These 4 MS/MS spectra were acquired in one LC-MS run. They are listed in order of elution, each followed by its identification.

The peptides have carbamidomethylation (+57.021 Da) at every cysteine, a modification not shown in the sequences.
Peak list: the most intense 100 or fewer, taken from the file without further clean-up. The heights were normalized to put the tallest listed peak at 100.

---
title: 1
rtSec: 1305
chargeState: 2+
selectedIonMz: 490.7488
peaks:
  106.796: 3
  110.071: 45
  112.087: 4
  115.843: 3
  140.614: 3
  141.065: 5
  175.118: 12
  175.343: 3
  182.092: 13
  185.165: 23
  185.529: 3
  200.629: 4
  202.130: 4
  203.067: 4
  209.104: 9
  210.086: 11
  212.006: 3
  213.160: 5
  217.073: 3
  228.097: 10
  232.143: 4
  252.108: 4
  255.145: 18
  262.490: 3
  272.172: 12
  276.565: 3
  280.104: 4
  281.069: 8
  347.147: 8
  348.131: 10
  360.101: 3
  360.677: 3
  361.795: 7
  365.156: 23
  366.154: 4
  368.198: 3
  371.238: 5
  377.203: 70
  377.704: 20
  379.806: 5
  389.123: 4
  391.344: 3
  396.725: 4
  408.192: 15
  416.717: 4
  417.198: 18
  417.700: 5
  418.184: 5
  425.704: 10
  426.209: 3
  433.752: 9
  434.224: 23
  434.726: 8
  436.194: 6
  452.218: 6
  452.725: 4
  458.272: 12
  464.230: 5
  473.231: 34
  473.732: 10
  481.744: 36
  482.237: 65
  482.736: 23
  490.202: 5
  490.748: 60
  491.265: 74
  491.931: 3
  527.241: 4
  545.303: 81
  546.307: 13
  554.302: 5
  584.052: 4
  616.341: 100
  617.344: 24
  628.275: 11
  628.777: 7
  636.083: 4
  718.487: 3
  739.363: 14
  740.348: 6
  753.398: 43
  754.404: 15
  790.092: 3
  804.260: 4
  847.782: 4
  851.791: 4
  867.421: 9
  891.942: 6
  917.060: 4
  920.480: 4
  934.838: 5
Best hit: [Acetyl]-ANHASSVPR
Chance of being right: 0.99
Annotation:
y6	616.341
y5	545.303
y7²⁺	377.203
precursor-NH3²⁺	482.237
precursor²⁺	490.748
imm H	110.071
y7	753.398
precursor-H2O²⁺	481.744
y6 iso1	617.344
y8²⁺	434.224
b3	365.156
precursor-NH3²⁺ iso1	482.736
y7²⁺ iso1	377.704
y2-NH3	255.145
y7 iso1	754.404
y5 iso1	546.307
y1	175.118
y4	458.272
y2	272.172
b2-H2O	210.086
b2	228.097
b3-NH3	348.131
internal-HA	209.104
y8²⁺ iso1	434.726
b3-H2O	347.147
b4	436.194
b4-H2O	418.184
y3	371.238
internal-NH	252.108
imm R-NH3	112.087
y7-H2O²⁺	368.198

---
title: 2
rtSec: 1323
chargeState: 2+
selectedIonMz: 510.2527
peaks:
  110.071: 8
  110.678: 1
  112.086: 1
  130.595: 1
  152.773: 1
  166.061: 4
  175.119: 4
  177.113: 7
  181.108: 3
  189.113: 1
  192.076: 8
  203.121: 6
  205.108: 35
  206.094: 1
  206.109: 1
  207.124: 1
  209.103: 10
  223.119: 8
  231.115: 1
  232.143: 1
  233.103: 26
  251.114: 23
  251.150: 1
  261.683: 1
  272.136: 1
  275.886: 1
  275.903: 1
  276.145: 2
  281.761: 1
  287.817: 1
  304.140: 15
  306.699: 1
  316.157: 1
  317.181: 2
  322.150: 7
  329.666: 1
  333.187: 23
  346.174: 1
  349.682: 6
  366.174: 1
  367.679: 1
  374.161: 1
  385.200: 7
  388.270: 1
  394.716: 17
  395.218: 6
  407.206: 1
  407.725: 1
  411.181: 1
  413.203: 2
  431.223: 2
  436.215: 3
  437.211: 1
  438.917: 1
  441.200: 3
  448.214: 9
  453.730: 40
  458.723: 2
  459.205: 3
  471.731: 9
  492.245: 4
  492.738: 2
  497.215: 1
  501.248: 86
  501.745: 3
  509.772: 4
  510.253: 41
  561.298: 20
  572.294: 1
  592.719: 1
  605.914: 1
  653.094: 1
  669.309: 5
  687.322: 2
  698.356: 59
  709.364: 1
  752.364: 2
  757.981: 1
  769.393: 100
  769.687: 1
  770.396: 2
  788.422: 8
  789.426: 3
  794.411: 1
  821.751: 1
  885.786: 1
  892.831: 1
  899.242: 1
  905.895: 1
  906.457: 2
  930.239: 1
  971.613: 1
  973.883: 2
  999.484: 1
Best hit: [Acetyl]-AHAHLDTGR
Chance of being right: 0.99
Annotation:
y7	769.393
precursor-H2O²⁺	501.248
y6	698.356
precursor²⁺	510.253
y8²⁺	453.730
b2-H2O	233.103
b2	251.114
y3	333.187
y5	561.298
b3-H2O	304.140
internal-HA	209.103
y4	448.214
imm H	110.071
a2	223.119
b3	322.150
y7²⁺	385.200
y6²⁺	349.682
b6-H2O	669.309
y1	175.119
b4-H2O	441.200
internal-HA-CO	181.108
precursor-H2O²⁺ iso1	501.745
b4	459.205
y7-NH3	752.364
b6	687.322
y7 iso1	770.396
y8	906.457
y2	232.143
internal-AHLD	437.211
internal-HLD	366.174
b5	572.294
internal-HL	251.150
imm R-NH3	112.086

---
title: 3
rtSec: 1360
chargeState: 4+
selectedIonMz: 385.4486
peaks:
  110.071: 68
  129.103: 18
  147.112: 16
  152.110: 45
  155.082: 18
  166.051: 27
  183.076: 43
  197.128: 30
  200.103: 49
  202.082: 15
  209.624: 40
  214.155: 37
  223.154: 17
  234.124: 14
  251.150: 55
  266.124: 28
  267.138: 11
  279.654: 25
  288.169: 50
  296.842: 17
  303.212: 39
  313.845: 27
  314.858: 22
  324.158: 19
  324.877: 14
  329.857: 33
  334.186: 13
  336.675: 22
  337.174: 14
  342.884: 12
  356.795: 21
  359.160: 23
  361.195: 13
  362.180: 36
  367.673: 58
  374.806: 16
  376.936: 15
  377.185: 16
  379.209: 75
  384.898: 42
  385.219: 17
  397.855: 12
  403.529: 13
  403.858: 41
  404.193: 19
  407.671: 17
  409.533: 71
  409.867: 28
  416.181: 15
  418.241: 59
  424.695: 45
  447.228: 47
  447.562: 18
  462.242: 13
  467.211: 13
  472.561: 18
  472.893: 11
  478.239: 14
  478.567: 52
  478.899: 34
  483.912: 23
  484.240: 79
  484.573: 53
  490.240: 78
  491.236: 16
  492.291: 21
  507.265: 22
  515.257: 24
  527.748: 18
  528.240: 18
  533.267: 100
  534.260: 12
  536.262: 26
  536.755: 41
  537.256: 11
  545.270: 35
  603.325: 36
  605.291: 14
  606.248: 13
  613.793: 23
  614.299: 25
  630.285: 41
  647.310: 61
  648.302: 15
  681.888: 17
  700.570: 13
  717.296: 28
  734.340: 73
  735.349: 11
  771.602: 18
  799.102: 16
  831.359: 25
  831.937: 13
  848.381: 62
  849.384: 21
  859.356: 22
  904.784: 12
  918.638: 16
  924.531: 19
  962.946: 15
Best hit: AQLHQINSNDDRK
Chance of being right: 0.99
Annotation:
y4	533.267
internal-QLH	379.209
y6	734.340
y10³⁺	409.533
imm H	110.071
y7	848.381
y5	647.310
y3	418.241
y6²⁺	367.673
internal-LH	251.150
b2	200.103
y11³⁺	447.228
y7²⁺	424.695
y2²⁺	152.110
b2-NH3	183.076
y9-NH3²⁺	536.755
y5-NH3	630.285
y3²⁺	209.624
y2	303.212
y9²⁺	545.270
y10³⁺ iso1	409.867
internal-HQ	266.124
y9-H2O²⁺	536.262
y7-NH3	831.359
y10²⁺ iso1	614.299
y4-H2O	515.257
y10²⁺	613.793
y6-NH3²⁺	359.160
internal-QLHQ	507.265
internal-LHQI	492.291
y7 iso1	849.384
y5²⁺	324.158
y11³⁺ iso1	447.562
y1-H2O	129.103
internal-LH-CO	223.154
y1	147.112
y7-NH3²⁺	416.181
internal-NS	202.082
y10-NH3²⁺	605.291
y9-NH3²⁺ iso1	537.256
y4²⁺	267.138
y6 iso1	735.349

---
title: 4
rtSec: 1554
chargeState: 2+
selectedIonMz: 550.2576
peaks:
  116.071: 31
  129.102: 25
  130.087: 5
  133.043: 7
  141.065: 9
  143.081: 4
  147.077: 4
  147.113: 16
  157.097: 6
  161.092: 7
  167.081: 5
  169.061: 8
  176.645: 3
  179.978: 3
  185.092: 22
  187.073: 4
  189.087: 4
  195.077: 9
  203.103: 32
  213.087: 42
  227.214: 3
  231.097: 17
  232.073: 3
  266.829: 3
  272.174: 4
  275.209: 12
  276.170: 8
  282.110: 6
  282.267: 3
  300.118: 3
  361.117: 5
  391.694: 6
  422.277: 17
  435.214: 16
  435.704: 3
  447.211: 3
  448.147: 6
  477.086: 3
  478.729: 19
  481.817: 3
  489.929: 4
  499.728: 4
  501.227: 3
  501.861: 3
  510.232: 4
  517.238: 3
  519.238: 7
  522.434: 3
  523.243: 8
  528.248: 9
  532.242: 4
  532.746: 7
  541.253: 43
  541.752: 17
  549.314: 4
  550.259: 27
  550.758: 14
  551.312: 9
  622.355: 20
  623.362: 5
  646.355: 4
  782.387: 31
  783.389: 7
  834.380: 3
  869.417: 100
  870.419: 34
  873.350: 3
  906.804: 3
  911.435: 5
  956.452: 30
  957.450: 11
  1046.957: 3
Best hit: [Acetyl]-TSSCAEFKK
Chance of being right: 0.99
Annotation:
y7	869.417
precursor-H2O²⁺	541.253
b2-H2O	213.087
y7 iso1	870.419
a2	203.103
a1	116.071
y6	782.387
y8	956.452
precursor²⁺	550.259
y1-H2O	129.102
y5	622.355
y8²⁺	478.729
y3	422.277
precursor-H2O²⁺ iso1	541.752
b2	231.097
y1	147.113
y7²⁺	435.214
precursor²⁺ iso1	550.758
y2	275.209
y8 iso1	957.450
internal-FK	276.170
y6 iso1	783.389
imm C(cam)	133.043
y6²⁺	391.694
internal-SCAE	448.147
y1-NH3	130.087
internal-CAE	361.117
y5 iso1	623.362
b3-H2O	300.118
internal-CA	232.073

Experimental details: The origin of the sample is Homo sapiens. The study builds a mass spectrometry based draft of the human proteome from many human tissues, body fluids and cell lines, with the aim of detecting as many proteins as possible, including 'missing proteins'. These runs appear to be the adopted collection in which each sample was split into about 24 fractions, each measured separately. Digestion: trypsin. Note that fragmentation was by HCD.